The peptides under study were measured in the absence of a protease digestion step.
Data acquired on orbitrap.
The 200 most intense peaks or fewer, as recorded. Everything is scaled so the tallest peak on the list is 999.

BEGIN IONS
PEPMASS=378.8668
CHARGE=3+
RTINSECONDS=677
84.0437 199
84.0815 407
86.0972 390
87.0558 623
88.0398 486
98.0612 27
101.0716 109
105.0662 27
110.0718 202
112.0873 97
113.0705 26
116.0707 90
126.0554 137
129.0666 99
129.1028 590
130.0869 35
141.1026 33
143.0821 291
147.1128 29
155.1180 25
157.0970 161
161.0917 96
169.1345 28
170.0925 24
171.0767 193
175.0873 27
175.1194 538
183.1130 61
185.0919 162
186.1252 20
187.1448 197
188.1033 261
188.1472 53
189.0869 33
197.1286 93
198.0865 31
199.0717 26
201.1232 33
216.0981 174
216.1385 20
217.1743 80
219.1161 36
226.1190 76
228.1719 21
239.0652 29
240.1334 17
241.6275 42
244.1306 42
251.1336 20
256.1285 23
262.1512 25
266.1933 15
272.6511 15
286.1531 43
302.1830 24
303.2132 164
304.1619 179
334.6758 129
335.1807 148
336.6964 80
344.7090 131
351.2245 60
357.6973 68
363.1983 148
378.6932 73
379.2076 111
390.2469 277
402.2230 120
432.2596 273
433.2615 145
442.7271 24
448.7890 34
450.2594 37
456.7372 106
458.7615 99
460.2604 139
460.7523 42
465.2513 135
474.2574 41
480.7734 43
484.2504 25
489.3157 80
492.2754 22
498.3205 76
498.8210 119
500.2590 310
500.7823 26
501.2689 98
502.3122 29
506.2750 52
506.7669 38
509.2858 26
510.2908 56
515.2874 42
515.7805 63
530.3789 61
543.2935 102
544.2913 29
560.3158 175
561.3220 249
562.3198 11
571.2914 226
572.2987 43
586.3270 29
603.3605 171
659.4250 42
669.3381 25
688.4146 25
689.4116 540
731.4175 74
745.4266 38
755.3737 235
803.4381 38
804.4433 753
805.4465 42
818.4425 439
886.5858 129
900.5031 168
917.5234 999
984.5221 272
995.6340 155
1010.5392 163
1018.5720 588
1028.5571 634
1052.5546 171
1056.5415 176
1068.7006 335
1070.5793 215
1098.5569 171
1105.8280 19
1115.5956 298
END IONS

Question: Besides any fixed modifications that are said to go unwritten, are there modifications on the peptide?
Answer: No, none.

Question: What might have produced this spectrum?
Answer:
1. NTTSQNVSKR - 99%

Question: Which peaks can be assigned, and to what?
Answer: 175.12 y1, 303.21 y2, 390.25 y3, 489.32 y4, 603.36 y5, 302.18 y5^2, 731.42 y6, 818.44 y7, 216.10 b2, 586.33 y5-17, 357.70 y6-17^2, 198.09 b2-18, 199.07 b2-17, 87.06 a1, 188.10 a2, 84.04 Imm-Q-17, 84.08 Imm-K-17, 101.07 Imm-Q, 112.09 Imm-R-17

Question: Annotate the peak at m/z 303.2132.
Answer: mz=303.2132; ion=y2; description=the last 2 residues (KR), charge 1+

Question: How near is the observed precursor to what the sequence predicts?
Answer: Error in ppm: -0.3 (calculated m/z 378.8669).